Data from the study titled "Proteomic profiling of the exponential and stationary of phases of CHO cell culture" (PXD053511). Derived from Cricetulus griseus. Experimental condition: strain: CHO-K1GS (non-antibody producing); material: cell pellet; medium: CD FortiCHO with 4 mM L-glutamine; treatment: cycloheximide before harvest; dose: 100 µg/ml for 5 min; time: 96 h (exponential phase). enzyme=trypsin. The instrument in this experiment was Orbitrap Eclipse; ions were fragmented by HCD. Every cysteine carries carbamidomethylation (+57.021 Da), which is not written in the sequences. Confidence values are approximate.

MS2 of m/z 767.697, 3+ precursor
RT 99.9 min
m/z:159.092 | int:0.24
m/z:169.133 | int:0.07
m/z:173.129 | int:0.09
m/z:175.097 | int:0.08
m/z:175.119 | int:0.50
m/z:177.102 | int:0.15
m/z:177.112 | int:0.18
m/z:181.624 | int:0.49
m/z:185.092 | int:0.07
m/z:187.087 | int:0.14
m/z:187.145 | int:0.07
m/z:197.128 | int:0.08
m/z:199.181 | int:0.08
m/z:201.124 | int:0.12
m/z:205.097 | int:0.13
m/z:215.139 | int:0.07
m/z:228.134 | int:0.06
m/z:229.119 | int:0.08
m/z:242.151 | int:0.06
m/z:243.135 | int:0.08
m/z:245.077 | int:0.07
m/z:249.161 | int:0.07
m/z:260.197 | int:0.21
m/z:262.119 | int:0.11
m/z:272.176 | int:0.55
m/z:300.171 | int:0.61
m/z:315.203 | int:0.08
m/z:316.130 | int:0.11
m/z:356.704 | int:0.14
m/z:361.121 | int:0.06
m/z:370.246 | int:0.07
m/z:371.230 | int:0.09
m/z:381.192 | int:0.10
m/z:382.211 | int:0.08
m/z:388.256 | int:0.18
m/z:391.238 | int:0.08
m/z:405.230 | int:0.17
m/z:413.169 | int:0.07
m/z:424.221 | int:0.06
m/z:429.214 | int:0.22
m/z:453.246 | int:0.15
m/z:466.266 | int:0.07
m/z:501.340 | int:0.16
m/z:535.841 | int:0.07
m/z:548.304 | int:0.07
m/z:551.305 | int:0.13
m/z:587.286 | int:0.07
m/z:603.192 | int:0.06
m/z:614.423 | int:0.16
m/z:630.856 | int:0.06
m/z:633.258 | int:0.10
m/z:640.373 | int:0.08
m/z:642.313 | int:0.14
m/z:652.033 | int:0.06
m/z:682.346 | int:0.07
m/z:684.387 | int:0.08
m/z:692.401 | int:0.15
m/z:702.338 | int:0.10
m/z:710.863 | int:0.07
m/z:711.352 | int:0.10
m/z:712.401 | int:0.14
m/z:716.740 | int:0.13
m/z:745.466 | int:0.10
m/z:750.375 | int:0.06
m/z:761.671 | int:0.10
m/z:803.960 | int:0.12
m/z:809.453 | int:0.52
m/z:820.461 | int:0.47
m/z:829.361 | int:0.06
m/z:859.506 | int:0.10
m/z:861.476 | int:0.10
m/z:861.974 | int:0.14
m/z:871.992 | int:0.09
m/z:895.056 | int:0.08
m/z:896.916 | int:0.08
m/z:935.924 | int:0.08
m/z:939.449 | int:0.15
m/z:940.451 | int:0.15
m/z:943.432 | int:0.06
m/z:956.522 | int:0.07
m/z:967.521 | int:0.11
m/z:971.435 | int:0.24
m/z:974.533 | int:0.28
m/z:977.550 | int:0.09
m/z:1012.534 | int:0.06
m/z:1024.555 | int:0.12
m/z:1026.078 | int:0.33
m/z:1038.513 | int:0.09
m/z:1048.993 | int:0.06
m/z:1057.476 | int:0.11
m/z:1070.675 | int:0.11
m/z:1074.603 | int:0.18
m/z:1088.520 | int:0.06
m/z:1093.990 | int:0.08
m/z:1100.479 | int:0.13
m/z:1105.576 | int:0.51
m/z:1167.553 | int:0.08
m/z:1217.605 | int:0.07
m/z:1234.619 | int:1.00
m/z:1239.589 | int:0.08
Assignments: 642.313 -> y6; 971.435 -> y9; 1100.479 -> y10; 201.124 -> y2-NH3; 466.266 -> b5-NH3; 159.092 -> imm W
Sequence: LANLAATICSWEDDVSYSSAK
Match confidence: 60%